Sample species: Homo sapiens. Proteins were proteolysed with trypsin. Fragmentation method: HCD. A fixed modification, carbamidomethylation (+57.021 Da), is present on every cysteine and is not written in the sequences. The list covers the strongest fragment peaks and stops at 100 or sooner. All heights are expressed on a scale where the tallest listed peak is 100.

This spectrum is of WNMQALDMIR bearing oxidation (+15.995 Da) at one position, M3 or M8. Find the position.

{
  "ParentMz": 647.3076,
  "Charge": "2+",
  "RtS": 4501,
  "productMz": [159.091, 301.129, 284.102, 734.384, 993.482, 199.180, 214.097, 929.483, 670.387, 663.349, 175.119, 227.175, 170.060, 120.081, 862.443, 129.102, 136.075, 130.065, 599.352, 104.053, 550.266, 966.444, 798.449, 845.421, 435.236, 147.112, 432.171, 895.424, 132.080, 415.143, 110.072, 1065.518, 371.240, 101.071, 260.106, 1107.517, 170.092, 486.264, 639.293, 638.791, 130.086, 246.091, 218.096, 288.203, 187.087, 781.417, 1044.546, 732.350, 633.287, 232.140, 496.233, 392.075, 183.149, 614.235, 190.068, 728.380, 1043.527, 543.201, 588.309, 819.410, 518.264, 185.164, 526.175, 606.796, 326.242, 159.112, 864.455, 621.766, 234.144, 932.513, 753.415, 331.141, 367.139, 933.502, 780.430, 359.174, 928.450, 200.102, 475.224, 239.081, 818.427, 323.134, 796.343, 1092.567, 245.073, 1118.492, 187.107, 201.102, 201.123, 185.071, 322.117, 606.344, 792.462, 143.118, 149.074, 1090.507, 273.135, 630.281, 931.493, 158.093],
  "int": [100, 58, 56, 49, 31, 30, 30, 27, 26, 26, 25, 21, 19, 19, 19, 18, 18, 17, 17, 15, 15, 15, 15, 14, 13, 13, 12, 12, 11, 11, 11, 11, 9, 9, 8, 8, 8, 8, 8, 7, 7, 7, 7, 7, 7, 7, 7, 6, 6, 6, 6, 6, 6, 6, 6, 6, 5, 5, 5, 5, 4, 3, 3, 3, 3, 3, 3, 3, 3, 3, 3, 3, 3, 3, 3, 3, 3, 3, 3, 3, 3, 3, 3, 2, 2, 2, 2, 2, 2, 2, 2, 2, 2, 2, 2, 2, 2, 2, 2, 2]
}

Supporting ion data: y5 at 663.349, y6 at 734.384 and y7 at 862.443. Fit: M8, not M3. The site is M8, that is, WNMQALDM[Oxidation]IR.

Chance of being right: 99%
Peak annotations:
- 175.119: y1
- 288.203: y2
- 435.236: y3
- 550.266: y4
- 663.349: y5
- 734.384: y6
- 862.443: y7
- 993.482: y8
- 1107.517: y9
- 301.129: b2
- 432.171: b3
- 158.093: y1-NH3
- 371.240: y3-CH4SO
- 486.264: y4-CH4SO
- 599.352: y5-CH4SO
- 670.387: y6-CH4SO
- 798.449: y7-CH4SO
- 845.421: y7-NH3
- 929.483: y8-CH4SO
- 1043.527: y9-CH4SO
- 1090.507: y9-NH3
- 284.102: b2-NH3
- 415.143: b3-NH3
- 543.201: b4-NH3
- 614.235: b5-NH3
- 273.135: a2
- 638.791: precursor-NH3²⁺
- 200.102: QA internal
- 218.096: NM-CO internal
- 246.091: NM internal
- 260.106: MQ internal
- 331.141: MQA internal
- 101.071: immonium Q
- 104.053: immonium M
- 159.091: immonium W
- 639.293: precursor-NH3²⁺ iso1